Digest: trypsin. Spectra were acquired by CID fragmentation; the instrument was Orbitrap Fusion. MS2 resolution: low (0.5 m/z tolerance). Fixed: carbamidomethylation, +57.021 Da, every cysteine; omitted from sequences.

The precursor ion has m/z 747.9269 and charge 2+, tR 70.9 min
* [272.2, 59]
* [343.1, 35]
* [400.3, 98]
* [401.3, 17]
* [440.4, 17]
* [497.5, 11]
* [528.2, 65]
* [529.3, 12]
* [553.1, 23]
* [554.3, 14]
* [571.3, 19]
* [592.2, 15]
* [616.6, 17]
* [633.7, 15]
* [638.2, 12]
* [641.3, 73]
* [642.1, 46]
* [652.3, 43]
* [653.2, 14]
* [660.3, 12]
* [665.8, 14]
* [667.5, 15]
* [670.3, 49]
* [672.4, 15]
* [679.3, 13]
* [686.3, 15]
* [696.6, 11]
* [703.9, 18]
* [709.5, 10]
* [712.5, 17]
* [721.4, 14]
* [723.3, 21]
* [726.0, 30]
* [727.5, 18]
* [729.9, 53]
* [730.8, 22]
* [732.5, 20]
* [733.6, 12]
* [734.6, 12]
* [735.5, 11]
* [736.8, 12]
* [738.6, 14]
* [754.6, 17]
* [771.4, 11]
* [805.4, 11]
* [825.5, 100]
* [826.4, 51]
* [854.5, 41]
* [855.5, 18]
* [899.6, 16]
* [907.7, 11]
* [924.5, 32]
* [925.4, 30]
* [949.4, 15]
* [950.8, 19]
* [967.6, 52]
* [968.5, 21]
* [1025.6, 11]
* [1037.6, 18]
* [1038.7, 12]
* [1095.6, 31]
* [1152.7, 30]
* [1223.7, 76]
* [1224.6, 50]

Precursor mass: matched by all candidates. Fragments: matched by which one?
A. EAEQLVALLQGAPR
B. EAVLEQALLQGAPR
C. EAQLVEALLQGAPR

A.

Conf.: firm
Assigned peaks: y8 825.5 | y4 400.3 | b12 1223.7 | y6 641.3 | y5 528.2 | y2 272.2 | b9 967.6 | y8 13C 826.4 | b12 13C 1224.6 | b6 670.3 | b6-H2O 652.3 | b8 854.5 | y3 343.1 | y9 924.5 | b10 1095.6 | b11 1152.7 | b7-H2O 723.3 | b9 13C 968.5 | b5 571.3 | y10 1037.6 | b8 13C 855.5 | y7 754.6 | y4 13C 401.3 | b6-H2O 13C 653.2 | y5 13C 529.3 | y10 13C 1038.7